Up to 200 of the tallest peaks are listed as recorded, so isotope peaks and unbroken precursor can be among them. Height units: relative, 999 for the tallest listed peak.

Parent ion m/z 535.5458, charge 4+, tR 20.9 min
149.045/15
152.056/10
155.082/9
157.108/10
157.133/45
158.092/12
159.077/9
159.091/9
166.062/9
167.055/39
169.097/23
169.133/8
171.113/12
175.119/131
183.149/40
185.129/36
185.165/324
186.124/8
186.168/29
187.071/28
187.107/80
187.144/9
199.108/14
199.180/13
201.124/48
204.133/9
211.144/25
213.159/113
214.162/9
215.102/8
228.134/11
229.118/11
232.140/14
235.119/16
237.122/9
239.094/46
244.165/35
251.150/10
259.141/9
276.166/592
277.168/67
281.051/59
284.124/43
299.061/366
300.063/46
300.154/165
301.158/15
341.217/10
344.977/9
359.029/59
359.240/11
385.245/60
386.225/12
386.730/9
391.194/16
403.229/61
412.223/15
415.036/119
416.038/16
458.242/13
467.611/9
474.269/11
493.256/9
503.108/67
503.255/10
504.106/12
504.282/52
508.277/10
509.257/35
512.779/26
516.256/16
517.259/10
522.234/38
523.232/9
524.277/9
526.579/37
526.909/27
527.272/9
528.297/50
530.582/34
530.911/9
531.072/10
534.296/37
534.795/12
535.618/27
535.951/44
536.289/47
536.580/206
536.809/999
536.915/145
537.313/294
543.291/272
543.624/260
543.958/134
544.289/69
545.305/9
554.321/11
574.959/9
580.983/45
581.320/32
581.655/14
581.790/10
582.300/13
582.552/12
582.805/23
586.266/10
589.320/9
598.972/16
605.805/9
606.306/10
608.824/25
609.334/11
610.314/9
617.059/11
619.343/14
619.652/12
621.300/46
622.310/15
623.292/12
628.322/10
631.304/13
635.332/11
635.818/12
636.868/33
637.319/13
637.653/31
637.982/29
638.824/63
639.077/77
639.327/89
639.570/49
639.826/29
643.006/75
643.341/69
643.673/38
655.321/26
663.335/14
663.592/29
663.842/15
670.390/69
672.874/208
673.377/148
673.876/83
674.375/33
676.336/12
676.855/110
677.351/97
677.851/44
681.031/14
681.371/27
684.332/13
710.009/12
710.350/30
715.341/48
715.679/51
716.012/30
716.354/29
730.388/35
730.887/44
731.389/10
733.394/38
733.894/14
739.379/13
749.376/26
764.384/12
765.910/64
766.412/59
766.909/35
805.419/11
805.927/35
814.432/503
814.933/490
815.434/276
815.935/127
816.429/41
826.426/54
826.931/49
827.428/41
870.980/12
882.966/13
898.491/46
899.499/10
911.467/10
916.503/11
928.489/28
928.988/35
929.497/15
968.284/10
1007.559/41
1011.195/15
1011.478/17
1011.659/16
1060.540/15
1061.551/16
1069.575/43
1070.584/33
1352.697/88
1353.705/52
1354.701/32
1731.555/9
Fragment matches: 157.108 = y1-H2O, 157.133 = internal-LA-CO, 158.092 = y1-NH3, 159.077 = internal-AD-CO, 169.097 = internal-PA, 171.113 = internal-PT-CO, 175.119 = y1, 183.149 = internal-IP-CO, 185.129 = internal-LA, 185.165 = a2, 186.168 = a2 M+1, 187.071 = internal-AD, 199.108 = internal-PT, 201.124 = internal-DI-CO, 211.144 = internal-IP, 213.159 = b2, 214.162 = b2 M+1, 228.134 = internal-QV, 229.118 = internal-DI, 259.141 = y2-NH3, 276.166 = y2, 277.168 = y2 M+1, 284.124 = internal-PAD, 300.154 = internal-LAD, 301.158 = internal-LAD M+1, 341.217 = internal-IQV, 391.194 = y3, 522.234 = y4, 543.291 = y14³⁺, 543.624 = y14³⁺ M+1, 543.958 = y14³⁺ M+2, 544.289 = y14³⁺ M+3, 580.983 = y15³⁺, 581.320 = y15³⁺ M+1, 581.655 = y15³⁺ M+2, 608.824 = y10²⁺, 621.300 = y5, 643.006 = y17³⁺, 643.341 = y17³⁺ M+1, 643.673 = y17³⁺ M+2, 672.874 = y11²⁺, 673.377 = y11²⁺ M+1, 673.876 = y11²⁺ M+2, 674.375 = y11²⁺ M+3, 730.388 = y12²⁺, 730.887 = y12²⁺ M+1, 731.389 = y12²⁺ M+2, 765.910 = y13²⁺, 766.412 = y13²⁺ M+1, 766.909 = y13²⁺ M+2, 805.419 = y14-H2O²⁺, 805.927 = y14-NH3²⁺, 814.432 = y14²⁺, 814.933 = y14²⁺ M+1, 815.434 = y14²⁺ M+2, 815.935 = y14²⁺ M+3, 870.980 = y15²⁺, 928.489 = y16²⁺, 928.988 = y16²⁺ M+1, 929.497 = y16²⁺ M+2, 1060.540 = y9, 1061.551 = y9 M+1
Candidate: VLADIPADKRPTIQVMDTR
Confidence: 99%
Theoretical neutral mass: 2138.1518 Da; Share of listed intensity explained: 49%; Observed mass: 2138.154 Da; Order not shown by the fragments: V1-L2, P11-Q14

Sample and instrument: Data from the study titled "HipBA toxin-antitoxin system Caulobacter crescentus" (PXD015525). The sample analysed here came from Caulobacter vibrioides NA1000. The study examines three hipBA toxin-antitoxin modules in Caulobacter crescentus and their role in antibiotic persistence and phosphorylation of aminoacyl-tRNA synthetases. These runs are an initial phosphoproteome of unstressed wild-type NA1000 in exponential growth, analysed as strong cation exchange fractions enriched for phosphopeptides. Sample conditions: strain: NA1000; material: cells; genotype: wild type; time: exponential phase; medium: PYE; extract: SCX fraction, IMAC phosphopeptide enrichment. The peptides come from proteins digested with trypsin. Which instrument and fragmentation? Q Exactive and HCD.